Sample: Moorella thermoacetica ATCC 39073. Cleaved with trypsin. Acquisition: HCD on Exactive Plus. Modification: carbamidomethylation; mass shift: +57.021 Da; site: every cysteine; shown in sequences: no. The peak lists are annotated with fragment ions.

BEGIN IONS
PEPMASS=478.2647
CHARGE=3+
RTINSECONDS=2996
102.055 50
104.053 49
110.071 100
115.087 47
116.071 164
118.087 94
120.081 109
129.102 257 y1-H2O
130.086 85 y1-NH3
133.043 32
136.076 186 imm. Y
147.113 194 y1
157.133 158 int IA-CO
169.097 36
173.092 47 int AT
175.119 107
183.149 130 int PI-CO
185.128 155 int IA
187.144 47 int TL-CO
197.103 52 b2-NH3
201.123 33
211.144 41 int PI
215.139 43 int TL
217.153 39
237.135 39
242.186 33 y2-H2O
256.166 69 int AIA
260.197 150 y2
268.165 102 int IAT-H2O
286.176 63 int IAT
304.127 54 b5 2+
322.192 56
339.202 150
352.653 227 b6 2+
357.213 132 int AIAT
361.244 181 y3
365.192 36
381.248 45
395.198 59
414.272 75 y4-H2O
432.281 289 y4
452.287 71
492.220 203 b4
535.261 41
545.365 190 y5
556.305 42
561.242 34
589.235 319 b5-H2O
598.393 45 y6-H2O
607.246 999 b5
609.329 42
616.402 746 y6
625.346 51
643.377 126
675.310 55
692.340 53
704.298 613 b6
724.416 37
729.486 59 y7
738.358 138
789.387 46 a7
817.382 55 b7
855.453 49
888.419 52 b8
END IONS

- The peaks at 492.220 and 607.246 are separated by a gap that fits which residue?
  Difference 115.026, in line with aspartate (D) (residue mass 115.027).

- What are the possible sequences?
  {"GRYDDPIAIATLK": "confident"}